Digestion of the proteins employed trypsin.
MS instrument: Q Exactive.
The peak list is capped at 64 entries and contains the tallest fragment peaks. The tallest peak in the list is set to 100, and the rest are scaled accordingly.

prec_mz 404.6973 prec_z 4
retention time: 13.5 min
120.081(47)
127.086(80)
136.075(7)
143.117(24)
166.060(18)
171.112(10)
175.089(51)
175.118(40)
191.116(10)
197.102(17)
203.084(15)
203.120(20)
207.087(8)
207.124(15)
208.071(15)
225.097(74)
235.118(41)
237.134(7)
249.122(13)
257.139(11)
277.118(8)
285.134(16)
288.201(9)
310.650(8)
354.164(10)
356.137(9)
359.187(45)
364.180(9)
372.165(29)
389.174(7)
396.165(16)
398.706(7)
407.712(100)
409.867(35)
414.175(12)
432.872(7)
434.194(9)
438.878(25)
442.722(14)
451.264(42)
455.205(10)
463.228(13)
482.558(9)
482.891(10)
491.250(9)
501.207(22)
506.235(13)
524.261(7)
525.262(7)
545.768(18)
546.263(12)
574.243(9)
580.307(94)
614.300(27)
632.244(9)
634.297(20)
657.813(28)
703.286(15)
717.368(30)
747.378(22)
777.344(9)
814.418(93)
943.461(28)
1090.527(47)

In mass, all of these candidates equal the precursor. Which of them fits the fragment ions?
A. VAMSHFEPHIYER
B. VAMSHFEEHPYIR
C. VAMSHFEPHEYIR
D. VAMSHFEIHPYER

Choose C, VAMSHFEPHEYIR. A count of matched b and y ions gives 17 for A, 17 for B, 20 for C and 14 for D.

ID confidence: 99%
Peaks accounted for: 120.08 [imm(F)]; 136.08 [imm(Y)]; 143.12 [a2]; 171.11 [b2]; 175.09 [internal AM-CO]; 175.12 [y1]; 197.10 [internal SH-CO]; 203.08 [internal AM]; 207.09 [internal SH-H2O]; 207.12 [internal PH-CO]; 225.10 [internal SH]; 235.12 [internal PH]; 249.12 [internal FE-CO]; 257.14 [internal HF-CO]; 277.12 [internal FE]; 285.13 [internal HF]; 288.20 [y2]; 356.14 [internal MSH]; 359.19 [y5²⁺]; 364.18 [y8³⁺]; 372.17 [internal SHF]; 389.17 [b10³⁺]; 396.17 [internal HFE-H2O]; 398.71 [y6-H2O²⁺]; 407.71 [y6²⁺]; 409.87 [y9³⁺]; 414.18 [internal HFE]; 438.88 [y10³⁺]; 451.26 [y3]; 463.23 [y7-H2O²⁺]; 482.56 [y11³⁺]; 482.89 [y11³⁺ iso1]; 501.21 [internal SHFE]; 506.24 [y12³⁺]; 545.77 [y8²⁺]; 580.31 [y4]; 614.30 [y9²⁺]; 657.81 [y10²⁺]; 717.37 [y5]; 814.42 [y6]; 943.46 [y7]; 1090.53 [y8]